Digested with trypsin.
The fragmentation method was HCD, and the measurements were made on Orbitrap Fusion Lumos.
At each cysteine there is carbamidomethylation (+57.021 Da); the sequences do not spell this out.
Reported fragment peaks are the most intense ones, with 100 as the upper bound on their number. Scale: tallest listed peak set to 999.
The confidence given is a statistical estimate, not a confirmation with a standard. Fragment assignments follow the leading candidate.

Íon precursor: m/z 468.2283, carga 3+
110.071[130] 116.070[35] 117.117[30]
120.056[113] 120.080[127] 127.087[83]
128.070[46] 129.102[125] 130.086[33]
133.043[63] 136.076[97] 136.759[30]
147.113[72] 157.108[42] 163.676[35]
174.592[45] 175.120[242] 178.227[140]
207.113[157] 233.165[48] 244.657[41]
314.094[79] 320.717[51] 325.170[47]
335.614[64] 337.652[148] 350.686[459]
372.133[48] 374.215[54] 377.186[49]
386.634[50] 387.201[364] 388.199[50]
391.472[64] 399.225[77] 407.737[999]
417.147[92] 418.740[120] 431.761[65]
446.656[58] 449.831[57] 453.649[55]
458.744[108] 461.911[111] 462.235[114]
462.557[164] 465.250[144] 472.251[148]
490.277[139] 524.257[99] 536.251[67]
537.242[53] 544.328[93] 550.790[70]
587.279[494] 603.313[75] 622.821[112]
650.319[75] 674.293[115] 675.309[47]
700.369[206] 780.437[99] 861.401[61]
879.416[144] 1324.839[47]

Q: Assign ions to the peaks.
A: 175.120 y1 +R; 387.201 y3 +PD; 524.257 y4 +H; 490.277 b4; 650.319 b5 +C; 879.416 b7 +QT; 157.108 y1-H2O; 861.401 b7-H2O; 462.557 parent-NH3+++; 110.071 H immonium; 133.043 C(cam) immonium; 136.076 Y immonium

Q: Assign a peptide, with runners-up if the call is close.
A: RGYICQTHPDR
P(correct): 0.99
Competing matches: none

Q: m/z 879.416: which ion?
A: The signal at m/z 879.416 is annotated b7: the first 7 residues (RGYICQT), charge 1+.